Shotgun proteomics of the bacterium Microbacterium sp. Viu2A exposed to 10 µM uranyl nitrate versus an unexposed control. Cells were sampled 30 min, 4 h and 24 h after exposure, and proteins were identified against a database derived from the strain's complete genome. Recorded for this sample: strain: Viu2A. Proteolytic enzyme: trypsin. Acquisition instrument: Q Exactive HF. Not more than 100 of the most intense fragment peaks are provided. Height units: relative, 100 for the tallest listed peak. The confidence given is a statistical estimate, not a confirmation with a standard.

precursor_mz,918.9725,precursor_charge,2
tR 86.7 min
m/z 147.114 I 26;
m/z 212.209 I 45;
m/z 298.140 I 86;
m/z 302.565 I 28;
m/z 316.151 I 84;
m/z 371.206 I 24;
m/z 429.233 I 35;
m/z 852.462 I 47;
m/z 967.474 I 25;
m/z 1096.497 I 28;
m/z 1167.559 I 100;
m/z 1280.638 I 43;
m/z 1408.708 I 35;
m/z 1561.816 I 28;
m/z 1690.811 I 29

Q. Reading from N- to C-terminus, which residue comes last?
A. It is lysine (K).

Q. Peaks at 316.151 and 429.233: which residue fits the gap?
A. The spacing comes out at 113.082. That corresponds to leucine or isoleucine (L/I), residue mass 113.084.

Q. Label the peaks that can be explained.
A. y1 = 147.114; b3-H2O = 298.140; b3 = 316.151; b4 = 429.233; y7 = 852.462; y8 = 967.474; y10 = 1167.559; y11 = 1280.638; y12 = 1408.708; b14 = 1561.816; b15 = 1690.811

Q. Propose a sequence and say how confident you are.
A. DSLLQLAEDRGYTVEK [confident]

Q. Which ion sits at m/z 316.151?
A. Ion b3 is the peak at m/z 316.151: the first 3 residues (DSL), charge 1+.

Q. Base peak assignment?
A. The peak at m/z 1167.559 comes from y10, that is, the last 10 residues (AEDRGYTVEK), charge 1+.

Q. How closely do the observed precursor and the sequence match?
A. The calculated m/z is 918.9705, so the error is +2.1 ppm.